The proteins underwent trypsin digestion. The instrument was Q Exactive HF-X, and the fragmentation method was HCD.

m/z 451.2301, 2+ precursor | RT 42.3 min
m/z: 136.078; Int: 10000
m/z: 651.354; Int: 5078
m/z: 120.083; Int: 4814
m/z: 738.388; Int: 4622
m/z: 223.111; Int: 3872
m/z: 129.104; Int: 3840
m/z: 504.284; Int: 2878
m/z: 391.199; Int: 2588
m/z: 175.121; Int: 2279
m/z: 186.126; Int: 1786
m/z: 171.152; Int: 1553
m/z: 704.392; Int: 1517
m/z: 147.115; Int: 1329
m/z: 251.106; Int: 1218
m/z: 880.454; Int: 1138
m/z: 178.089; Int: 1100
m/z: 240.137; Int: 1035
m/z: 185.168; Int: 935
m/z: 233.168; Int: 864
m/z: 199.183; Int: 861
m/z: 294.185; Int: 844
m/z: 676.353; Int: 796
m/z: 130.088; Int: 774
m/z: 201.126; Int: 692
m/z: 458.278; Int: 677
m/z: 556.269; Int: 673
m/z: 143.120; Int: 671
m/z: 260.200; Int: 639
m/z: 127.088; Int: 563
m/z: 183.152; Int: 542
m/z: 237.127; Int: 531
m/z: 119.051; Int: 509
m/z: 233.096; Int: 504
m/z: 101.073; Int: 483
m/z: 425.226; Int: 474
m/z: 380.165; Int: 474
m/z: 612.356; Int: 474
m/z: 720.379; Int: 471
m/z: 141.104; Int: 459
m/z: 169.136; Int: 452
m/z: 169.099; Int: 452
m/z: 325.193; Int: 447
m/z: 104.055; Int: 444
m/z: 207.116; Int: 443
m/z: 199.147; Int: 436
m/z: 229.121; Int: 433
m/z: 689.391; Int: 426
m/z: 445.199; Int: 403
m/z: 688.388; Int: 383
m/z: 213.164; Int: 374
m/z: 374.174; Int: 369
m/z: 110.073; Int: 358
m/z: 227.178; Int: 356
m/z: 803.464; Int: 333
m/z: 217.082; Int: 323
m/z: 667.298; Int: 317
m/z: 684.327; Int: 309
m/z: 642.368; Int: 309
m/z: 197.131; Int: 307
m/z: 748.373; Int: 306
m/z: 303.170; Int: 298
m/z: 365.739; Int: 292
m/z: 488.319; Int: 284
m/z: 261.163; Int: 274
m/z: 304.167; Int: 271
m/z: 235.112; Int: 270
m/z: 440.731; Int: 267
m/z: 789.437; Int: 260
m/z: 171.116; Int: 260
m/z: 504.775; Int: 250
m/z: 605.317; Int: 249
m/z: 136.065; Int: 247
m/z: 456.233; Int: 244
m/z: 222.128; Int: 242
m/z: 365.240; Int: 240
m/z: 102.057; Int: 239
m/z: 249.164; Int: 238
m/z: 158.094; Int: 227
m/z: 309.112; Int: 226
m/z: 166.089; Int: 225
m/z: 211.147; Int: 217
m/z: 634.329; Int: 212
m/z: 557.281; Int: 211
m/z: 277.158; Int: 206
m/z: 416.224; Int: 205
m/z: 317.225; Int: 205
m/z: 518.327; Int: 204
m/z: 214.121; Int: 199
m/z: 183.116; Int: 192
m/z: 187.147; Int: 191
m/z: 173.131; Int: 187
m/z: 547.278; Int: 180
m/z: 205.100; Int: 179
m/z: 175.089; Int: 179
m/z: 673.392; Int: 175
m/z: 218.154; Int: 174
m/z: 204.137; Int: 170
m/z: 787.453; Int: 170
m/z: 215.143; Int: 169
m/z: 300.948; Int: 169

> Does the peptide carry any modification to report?
No, none to report.

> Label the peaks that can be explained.
175.121 -> y1 +R; 304.167 -> y2 +E; 391.199 -> y3 +S; 504.284 -> y4 +L; 651.354 -> y5 +F; 738.388 -> y6 +S; 251.106 -> b2 +YS; 158.094 -> y1-NH3; 374.174 -> y3-NH3; 634.329 -> y5-NH3; 720.379 -> y6-H2O; 233.096 -> b2-H2O; 380.165 -> b3-H2O; 223.111 -> a2; 173.131 -> LS-CO internal; 183.116 -> LS-H2O internal; 201.126 -> LS internal; 207.116 -> SF-CO internal; 233.168 -> FL-CO internal; 235.112 -> SF internal; 261.163 -> FL internal; 102.057 -> imm. E; 120.083 -> imm. F; 136.078 -> imm. Y

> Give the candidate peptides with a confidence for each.
YSFLSER
P(correct): 85%
Other contenders: YSFISER (15%)
The sequence fits with Ile and with Leu.

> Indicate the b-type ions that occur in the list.
b2.

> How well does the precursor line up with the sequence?
The calculated m/z equals 451.2243; accordingly, the error equals +12.8 ppm.